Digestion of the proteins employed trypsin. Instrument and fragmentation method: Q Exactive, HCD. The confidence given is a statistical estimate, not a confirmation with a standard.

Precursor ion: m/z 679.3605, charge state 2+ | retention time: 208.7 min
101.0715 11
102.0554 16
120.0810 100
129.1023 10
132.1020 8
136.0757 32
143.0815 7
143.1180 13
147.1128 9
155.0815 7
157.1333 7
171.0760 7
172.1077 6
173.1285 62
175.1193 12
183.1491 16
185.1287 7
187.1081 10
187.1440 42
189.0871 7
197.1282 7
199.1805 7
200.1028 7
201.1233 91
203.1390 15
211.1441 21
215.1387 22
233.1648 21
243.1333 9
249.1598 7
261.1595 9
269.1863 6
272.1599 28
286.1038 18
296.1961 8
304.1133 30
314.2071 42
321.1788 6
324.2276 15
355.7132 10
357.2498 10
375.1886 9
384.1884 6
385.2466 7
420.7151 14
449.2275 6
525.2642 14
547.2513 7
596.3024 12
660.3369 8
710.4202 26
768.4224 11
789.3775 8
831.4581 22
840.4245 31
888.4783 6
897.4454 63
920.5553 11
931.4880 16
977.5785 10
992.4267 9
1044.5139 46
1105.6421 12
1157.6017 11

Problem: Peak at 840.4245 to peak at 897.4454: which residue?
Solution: The distance between the peaks is 57.0209, which fits the residue mass of glycine (G), 57.0215.

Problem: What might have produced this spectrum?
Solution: SLLFGPFAGFSSK
Posterior probability: 99%

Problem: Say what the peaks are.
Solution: 147.1128 = y1; 321.1788 = y3; 525.2642 = y5; 596.3024 = y6; 840.4245 = y8; 420.7151 = y8++; 897.4454 = y9; 449.2275 = y9++; 1044.5139 = y10; 1157.6017 = y11; 201.1233 = b2; 314.2071 = b3; 129.1023 = y1-H2O; 296.1961 = b3-H2O; 173.1285 = a2; 155.0815 = int GP; 233.1648 = int LF-CO; 261.1595 = int LF; 120.0810 = imm(F)

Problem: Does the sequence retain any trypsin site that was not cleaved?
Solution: Zero.